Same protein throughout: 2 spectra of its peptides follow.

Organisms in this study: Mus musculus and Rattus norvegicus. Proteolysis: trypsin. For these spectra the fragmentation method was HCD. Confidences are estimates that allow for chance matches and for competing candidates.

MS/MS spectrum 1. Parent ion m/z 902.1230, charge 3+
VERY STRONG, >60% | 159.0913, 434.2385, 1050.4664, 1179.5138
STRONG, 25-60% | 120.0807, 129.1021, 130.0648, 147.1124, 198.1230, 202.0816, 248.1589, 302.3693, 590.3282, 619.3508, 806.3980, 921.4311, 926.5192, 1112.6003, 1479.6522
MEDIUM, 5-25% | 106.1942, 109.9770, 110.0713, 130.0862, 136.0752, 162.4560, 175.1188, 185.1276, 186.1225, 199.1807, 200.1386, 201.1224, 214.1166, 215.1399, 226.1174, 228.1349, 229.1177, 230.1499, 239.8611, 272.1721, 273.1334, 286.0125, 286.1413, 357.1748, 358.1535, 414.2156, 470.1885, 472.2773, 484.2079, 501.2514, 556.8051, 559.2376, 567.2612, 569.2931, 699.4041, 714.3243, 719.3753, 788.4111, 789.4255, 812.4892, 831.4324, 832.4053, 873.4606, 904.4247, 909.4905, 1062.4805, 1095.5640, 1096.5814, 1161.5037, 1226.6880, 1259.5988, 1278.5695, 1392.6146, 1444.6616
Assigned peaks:
m/z 147.1124: y1 +K
m/z 248.1589: y2 +T
m/z 434.2385: y3 +W
m/z 590.3282: y5 +GV
m/z 719.3753: y6 +E
m/z 806.3980: y7 +S
m/z 921.4311: y8 +D
m/z 1050.4664: y9 +E
m/z 1179.5138: y10 +E
m/z 1278.5695: y11 +V
m/z 1392.6146: y12 +N
m/z 1479.6522: y13 +S
m/z 230.1499: b2 +TK
m/z 472.2773: b4 +IE
m/z 699.4041: b6 +NL
m/z 812.4892: b7 +L
m/z 926.5192: b8 +N
m/z 1112.6003: b9 +W
m/z 556.8051: b9(2+)
m/z 129.1021: y1-H2O
m/z 130.0862: y1-NH3
m/z 1161.5037: y10-H2O
m/z 569.2931: b5-NH3
m/z 909.4905: b8-NH3
m/z 1095.5640: b9-NH3
m/z 186.1225: internal NV-CO
m/z 200.1386: internal NL-CO
m/z 201.1224: internal LS
m/z 202.0816: internal SN
m/z 214.1166: internal NV
m/z 228.1349: internal NL
m/z 229.1177: internal VE
m/z 286.1413: internal EGV
m/z 357.1748: internal IEN
m/z 358.1535: internal VEE
m/z 414.2156: internal LNW
m/z 501.2514: internal NWLS
m/z 159.0913: imm W
m/z 1096.5814: b9-NH3 M+1
Top hit: TKIENLLNWLSNVEEDSEGVWTK (99%)

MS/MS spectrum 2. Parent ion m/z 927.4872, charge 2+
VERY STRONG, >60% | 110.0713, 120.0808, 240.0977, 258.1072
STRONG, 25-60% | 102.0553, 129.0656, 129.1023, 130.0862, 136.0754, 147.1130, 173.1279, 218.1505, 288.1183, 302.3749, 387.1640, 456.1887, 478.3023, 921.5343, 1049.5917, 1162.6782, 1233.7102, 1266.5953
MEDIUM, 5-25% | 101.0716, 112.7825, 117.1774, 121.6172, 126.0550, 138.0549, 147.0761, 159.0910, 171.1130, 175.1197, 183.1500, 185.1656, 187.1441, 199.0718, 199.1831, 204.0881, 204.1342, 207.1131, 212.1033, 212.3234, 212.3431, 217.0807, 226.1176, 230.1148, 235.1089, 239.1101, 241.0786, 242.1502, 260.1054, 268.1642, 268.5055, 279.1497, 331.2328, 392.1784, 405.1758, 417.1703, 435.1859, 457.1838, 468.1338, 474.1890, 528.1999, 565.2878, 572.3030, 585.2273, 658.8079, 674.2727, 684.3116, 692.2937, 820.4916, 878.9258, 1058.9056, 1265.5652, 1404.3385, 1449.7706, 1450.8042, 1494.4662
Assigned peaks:
m/z 147.1130: y1 +K
m/z 218.1505: y2 +A
m/z 331.2328: y3 +L
m/z 478.3023: y4 +F
m/z 820.4916: y7 +TQI
m/z 921.5343: y8 +T
m/z 1049.5917: y9 +Q
m/z 1162.6782: y10 +L
m/z 1233.7102: y11 +A
m/z 1449.7706: y13 +SE
m/z 258.1072: b2 +EQ
m/z 405.1758: b3 +F
m/z 692.2937: b6 +SEA
m/z 129.1023: y1-H2O
m/z 130.0862: y1-NH3
m/z 240.0977: b2-H2O
m/z 241.0786: b2-NH3
m/z 387.1640: b3-H2O
m/z 474.1890: b4-H2O
m/z 674.2727: b6-H2O
m/z 102.0553: a1
m/z 230.1148: a2
m/z 199.0718: internal SE-H2O
m/z 207.1131: internal FS-CO
m/z 217.0807: internal SE
m/z 235.1089: internal FS
m/z 242.1502: internal LQ
m/z 288.1183: internal SEA
m/z 435.1859: internal FSEA
m/z 101.0716: imm Q
m/z 120.0808: imm F
Top hit: EQFSEALQTTQIFLAK (99%)

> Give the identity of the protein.
Dystonin (Dst, Q91ZU6, Mus musculus).